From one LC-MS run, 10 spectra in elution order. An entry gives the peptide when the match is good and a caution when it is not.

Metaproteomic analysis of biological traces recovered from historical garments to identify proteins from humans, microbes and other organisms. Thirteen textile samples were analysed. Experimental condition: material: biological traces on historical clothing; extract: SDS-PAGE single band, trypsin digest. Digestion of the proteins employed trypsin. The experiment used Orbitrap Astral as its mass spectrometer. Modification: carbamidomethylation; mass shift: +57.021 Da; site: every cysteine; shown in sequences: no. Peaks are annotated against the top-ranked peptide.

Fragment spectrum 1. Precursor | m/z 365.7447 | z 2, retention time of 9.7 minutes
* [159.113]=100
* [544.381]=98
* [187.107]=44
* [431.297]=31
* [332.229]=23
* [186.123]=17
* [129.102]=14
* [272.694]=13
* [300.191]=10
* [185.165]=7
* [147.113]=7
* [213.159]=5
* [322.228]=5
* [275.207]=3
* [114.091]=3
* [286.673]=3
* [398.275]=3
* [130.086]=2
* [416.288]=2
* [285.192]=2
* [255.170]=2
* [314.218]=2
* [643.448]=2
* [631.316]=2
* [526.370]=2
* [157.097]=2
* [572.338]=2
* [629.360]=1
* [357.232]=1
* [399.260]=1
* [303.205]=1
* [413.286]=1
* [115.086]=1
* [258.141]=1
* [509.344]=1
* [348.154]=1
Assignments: y1 +K 147.11 | y2 +K 275.21 | y3 +G 332.23 | y4 +V 431.30 | y5 +L 544.38 | y5^2 272.69 | y6 +V 643.45 | y6^2 322.23 | b2 +SV 187.11 | b3 +L 300.19 | b4 +V 399.26 | y1-H2O 129.10 | y1-NH3 130.09 | y3-H2O 314.22 | y4-H2O 413.29 | a2 159.11 | p-NH3^2 357.23 | VG internal 157.10 | VL-CO internal 185.17 | GK internal 186.12 | VL internal 213.16 | VGK internal 285.19 | LVGK internal 398.28
Top candidate: SVLVGKK
Match confidence: very strong

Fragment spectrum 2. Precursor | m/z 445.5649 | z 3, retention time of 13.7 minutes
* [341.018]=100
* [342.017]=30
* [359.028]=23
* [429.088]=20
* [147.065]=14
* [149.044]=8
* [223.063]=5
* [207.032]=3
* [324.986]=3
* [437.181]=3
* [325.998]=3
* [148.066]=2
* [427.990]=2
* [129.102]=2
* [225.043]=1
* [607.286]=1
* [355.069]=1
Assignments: y3 +DM[Oxidation]R 437.18 | y5 +GL 607.29
Top candidate: KIVEQEGLDM[Oxidation]R at M+1
Match confidence: weak

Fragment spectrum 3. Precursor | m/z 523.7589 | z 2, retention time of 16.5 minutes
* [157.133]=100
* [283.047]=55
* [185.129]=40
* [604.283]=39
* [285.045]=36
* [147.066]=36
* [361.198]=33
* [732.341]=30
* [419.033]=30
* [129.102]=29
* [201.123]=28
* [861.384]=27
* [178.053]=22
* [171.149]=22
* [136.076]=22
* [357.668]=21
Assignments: y2 +WR 361.20 | y5 +GGE 604.28 | y6 +Q 732.34 | y7 +E 861.38 | b2 +AL 185.13 | y6-H2O^2 357.67 | a2 157.13
Top candidate: ALEQGGEWR at M+1
Match confidence: very strong

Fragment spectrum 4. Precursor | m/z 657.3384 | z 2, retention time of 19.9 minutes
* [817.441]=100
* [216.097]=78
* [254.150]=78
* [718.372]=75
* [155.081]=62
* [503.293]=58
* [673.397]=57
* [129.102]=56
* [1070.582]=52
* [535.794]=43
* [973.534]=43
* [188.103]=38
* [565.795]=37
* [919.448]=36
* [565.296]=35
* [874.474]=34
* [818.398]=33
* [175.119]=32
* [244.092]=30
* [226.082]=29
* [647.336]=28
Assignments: y1 +R 175.12 | y5 647.34 | y6 +A 718.37 | y7 +V 817.44 | y9 +GV 973.53 | y10 +P 1070.58 | y10^2 535.79 | b2 +NE 244.09 | b2-H2O 226.08 | a2 216.10 | PG internal 155.08 | PGV internal 254.15
Top candidate: NEPGVVAIE[Methyl]SER
Match confidence: weak
Lower-ranked matches: NEPGVVAIESE[Methyl]R [weak]
These differ only in where the modification sits.

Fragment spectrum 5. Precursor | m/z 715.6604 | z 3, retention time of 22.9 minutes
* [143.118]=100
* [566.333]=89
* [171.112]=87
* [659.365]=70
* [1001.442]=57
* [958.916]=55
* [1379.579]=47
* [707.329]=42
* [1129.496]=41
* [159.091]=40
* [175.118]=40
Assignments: y1 +R 175.12 | y5 707.33 | y10 1379.58 | y15^2 958.92 | b2 +VA 171.11 | y8-CH4SO 1001.44 | y9-CH4SO 1129.50 | a2 143.12 | immonium W 159.09
Top candidate: VAGELSHAWQDQDWM[Oxidation]AQR at M+1
Match confidence: strong

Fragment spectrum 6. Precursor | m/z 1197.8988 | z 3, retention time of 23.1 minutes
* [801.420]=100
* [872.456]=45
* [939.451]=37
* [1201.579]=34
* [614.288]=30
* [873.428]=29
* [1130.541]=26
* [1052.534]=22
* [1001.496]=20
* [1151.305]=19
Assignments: y7 801.42 | y8 +A 872.46 | y9 +E 1001.50 | y10 +E 1130.54 | y11 +A 1201.58 | b5 614.29 | b8 +PEV 939.45 | b9 +L 1052.53
Top candidate: LRDDNPEVLNNQSSYEIATTEAEEAPQQTATR at M+1
Match confidence: moderate

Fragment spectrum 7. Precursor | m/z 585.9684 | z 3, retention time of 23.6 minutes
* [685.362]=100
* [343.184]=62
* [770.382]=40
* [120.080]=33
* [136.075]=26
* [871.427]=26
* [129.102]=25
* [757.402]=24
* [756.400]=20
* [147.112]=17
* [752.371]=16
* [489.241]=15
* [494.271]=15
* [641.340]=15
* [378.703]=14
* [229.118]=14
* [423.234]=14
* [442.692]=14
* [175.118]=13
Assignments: y4 489.24 | y6 +PV 685.36 | y6^2 343.18 | y7 +A 756.40 | y7^2 378.70 | y8 +D 871.43 | b4 423.23 | b5 +A 494.27 | b6 +F 641.34 | b7 +E 770.38 | b7-H2O 752.37 | LD internal 229.12 | immonium F 120.08 | y7 isotope 757.40
Top candidate: ALHTAFELDAPVRQGE at M+2
Match confidence: very strong

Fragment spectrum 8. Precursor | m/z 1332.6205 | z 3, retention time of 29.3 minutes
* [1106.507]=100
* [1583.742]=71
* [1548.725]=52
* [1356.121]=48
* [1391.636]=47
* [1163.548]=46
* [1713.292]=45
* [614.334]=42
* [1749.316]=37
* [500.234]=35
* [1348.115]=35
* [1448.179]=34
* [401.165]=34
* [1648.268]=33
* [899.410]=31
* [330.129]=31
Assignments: y5 614.33 | y19^2 1106.51 | y23^2 1356.12 | y24^2 +A 1391.64 | y25^2 +L 1448.18 | y28^2 +AAE 1583.74 | b5 500.23 | b9 899.41 | AEE internal 330.13 | AEEA internal 401.17
Top candidate: VAEEAAEQAAELAEEQLPNEELLQDEQEGTDGERPR at M+2
Match confidence: weak

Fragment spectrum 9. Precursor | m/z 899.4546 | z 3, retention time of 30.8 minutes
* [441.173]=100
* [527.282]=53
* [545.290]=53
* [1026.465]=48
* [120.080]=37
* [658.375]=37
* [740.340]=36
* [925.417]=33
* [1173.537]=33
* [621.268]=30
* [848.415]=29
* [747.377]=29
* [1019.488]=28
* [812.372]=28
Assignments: y6 740.34 | y8 +NA 925.42 | y9 +T 1026.47 | y10 +F 1173.54 | y18^2 1019.49 | b6 545.29 | b7 +I 658.38 | y7-CH4SO 747.38 | b6-H2O 527.28 | PNND internal 441.17 | immonium F 120.08
Top candidate: VASSSLIPNNDPTLLFTNAGM[Oxidation]NQFK at M+1
Match confidence: strong

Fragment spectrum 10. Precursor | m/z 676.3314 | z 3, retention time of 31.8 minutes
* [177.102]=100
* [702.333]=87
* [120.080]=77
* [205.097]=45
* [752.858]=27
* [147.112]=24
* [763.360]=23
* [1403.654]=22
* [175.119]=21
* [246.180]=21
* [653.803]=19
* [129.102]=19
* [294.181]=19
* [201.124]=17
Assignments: y1 +K 147.11 | y2 +F 294.18 | y12^2 653.80 | y13 +P 1403.65 | y13^2 702.33 | y14^2 +T 752.86 | b2 +GF 205.10 | y1-H2O 129.10 | a2 177.10 | immonium F 120.08
Top candidate: GFGFITPDGGGDDLFVHFK at M+1
Match confidence: strong